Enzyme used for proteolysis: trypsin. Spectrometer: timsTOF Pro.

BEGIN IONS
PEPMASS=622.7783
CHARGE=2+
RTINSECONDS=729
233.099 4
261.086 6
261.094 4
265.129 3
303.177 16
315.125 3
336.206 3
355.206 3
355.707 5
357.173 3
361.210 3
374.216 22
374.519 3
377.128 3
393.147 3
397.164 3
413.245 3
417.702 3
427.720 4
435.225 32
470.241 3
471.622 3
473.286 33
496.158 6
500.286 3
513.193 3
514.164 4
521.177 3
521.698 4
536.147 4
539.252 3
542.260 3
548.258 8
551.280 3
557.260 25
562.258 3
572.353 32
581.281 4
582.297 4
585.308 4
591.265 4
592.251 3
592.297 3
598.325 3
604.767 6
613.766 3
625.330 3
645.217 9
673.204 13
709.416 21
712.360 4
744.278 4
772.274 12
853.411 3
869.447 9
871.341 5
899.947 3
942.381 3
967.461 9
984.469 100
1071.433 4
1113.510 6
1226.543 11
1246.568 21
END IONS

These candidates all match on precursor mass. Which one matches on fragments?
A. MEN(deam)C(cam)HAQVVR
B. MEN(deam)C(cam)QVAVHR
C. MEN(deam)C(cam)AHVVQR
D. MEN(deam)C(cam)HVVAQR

Candidate D. Matched b and y ions stand at 11 for A, 9 for B, 11 for C and 17 for D.

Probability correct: 0.99
Labelled peaks: y(2) 303.18; y(3) 374.22; y(4) 473.29; y(5) 572.35; y(6) 709.42; y(6)^2 355.21; y(7) 869.45; y(7)^2 435.23; y(8) 984.47; y(9) 1113.51; y(9)^2 557.26; b(2) 261.09; b(4) 536.15; b(5) 673.20; b(6) 772.27; b(7) 871.34; b(8) 942.38; y(9)-H2O^2 548.26; a(2) 233.10; a(5) 645.22; a(6) 744.28; parent-H2O^2 613.77; HVV internal 336.21; C(cam)HV internal 397.16